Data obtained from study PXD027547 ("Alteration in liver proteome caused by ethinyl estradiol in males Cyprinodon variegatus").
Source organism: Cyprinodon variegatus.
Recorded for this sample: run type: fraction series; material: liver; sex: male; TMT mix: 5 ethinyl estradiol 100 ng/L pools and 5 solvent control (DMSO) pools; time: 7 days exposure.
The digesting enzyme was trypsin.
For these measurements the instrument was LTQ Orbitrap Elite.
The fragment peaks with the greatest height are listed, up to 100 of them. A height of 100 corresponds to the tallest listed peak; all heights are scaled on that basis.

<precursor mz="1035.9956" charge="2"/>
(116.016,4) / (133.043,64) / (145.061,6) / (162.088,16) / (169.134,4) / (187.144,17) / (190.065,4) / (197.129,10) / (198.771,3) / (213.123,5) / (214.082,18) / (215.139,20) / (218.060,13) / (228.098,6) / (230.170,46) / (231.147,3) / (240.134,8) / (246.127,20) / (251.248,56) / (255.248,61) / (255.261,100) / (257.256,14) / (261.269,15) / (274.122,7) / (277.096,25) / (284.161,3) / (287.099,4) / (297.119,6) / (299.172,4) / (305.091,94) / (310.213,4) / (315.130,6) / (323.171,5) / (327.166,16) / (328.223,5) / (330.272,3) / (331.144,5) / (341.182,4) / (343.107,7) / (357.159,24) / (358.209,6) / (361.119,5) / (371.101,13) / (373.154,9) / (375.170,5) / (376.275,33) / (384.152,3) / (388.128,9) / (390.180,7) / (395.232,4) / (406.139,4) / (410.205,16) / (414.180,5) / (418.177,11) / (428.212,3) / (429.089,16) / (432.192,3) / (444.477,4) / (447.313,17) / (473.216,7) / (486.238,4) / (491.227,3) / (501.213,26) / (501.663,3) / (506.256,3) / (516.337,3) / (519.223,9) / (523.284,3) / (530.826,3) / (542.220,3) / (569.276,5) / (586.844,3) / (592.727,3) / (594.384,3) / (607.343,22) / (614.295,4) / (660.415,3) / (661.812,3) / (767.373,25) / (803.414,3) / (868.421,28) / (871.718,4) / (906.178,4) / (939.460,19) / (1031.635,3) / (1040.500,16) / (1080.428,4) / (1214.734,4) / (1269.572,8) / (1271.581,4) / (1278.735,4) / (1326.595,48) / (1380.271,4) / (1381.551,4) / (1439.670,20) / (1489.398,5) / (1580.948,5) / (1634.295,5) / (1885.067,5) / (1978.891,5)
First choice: SGC[Carbamidomethyl]ITIIGGGDTATC[Carbamidomethyl]C[Carbamidomethyl]AK[TMT6plex]
Match confidence: firm, 99%
Competing matches: none
Monoisotopic mass: 2069.9747 Da | Error: +0.9 ppm | Matched intensity: 47% | Order taken from the database: S1-G2, G9-D11
What each peak is: 133.043 [C(cam) immonium]; 145.061 [b2]; 230.170 [whole tag]; 277.096 [a3]; 287.099 [int. GGGD]; 305.091 [b3]; 310.213 [int. ITI-18]; 328.223 [int. ITI]; 331.144 [int. GC[Carbamidomethyl]I]; 357.159 [int. C[Carbamidomethyl]IT-18]; 375.170 [int. C[Carbamidomethyl]IT]; 376.275 [y1]; 390.180 [a4]; 418.177 [b4]; 432.192 [int. GC[Carbamidomethyl]IT]; 447.313 [y2]; 491.227 [a5]; 501.213 [b5-18]; 519.223 [b5]; 607.343 [y3]; 614.295 [b6-18]; 767.373 [y4]; 868.421 [y5]; 939.460 [y6]; 1040.500 [y7]; 1269.572 [y10]; 1326.595 [y11]; 1439.670 [y12]